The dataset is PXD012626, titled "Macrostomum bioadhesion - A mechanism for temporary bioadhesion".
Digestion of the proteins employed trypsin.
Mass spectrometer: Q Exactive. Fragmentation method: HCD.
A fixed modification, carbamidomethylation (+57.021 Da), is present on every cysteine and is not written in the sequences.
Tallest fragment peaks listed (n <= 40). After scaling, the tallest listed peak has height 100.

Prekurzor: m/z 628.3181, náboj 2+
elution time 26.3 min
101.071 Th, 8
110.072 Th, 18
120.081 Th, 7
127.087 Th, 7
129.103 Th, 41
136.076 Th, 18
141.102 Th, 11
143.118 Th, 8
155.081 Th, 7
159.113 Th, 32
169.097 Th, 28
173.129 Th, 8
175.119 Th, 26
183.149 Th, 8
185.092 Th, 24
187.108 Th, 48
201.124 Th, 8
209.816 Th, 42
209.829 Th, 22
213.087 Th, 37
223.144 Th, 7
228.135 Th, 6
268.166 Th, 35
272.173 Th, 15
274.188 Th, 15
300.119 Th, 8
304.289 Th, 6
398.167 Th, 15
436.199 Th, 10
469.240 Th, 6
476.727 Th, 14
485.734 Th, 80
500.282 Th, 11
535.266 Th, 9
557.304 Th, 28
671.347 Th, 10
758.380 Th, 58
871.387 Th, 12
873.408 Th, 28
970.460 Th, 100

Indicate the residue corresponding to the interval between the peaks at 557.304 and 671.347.
Peak-to-peak difference 114.043; matches asparagine (N), residue mass 114.043.

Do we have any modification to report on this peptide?
No modifications to list.

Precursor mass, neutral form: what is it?
The m/z less the proton mass (1.00728), all multiplied by 2, is 1254.622 Da.

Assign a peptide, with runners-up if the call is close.
VSVPDSNGPERV (99%)

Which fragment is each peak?
y2 at 274.188, y4 at 500.282, y5 at 557.304, y6 at 671.347, y7 at 758.380, y8 at 873.408, y9 at 970.460, y9^2 at 485.734, y10^2 at 535.266, b2 at 187.108, y9-H2O^2 at 476.727, b2-H2O at 169.097, b3-H2O at 268.166, a2 at 159.113, internal-GP-CO at 127.087, internal-GP at 155.081, internal-PD-CO at 185.092, internal-PD at 213.087, internal-PDS at 300.119, internal-NGPE at 398.167

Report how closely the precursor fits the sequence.
Theoretical m/z 628.3175; mass error +1.0 ppm.

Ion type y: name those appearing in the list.
y2, y4, y5, y6, y7, y8, y9 and y10.

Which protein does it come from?
Uncharacterized protein (BOX15_Mlig028343g3, A0A267F072), residues 69 to 80 (not unique: other genes encoding it, 6).

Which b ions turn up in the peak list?
b2.